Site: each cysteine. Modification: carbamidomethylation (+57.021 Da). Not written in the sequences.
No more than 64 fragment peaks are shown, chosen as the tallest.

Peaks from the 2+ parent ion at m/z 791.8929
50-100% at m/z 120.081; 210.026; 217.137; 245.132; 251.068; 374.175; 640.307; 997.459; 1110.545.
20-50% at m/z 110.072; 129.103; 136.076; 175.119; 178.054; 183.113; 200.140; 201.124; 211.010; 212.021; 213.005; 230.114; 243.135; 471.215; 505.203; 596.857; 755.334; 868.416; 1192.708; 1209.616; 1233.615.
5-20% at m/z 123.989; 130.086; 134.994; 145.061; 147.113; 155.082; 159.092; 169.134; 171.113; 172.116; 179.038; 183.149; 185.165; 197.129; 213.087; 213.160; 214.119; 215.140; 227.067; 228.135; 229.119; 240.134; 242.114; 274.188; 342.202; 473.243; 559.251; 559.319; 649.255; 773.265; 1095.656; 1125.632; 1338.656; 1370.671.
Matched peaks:
136.08	Y immonium
175.12	y1
217.14	a2
245.13	b2
342.20	int LEV
374.18	b3
473.24	b4
640.31	y5
755.33	y6
868.42	y7
997.46	y8
1110.55	y9
1209.62	y10
1338.66	y11
Suggested sequence: MLEVLELDTNSYR (near certain)
Formula: C68H111N17O24S; Theoretical neutral mass: 1581.7709 Da; Error: +0.2 ppm; Cleavages seen: 8 of 12; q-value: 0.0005; Observed mass: 1581.771 Da

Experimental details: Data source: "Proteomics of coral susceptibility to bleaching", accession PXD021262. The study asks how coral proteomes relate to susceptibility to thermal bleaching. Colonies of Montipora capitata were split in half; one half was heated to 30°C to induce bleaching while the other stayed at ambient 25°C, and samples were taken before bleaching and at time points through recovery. Proteins were digested with trypsin. For these measurements the instrument was Q Exactive and fragmentation was done by HCD.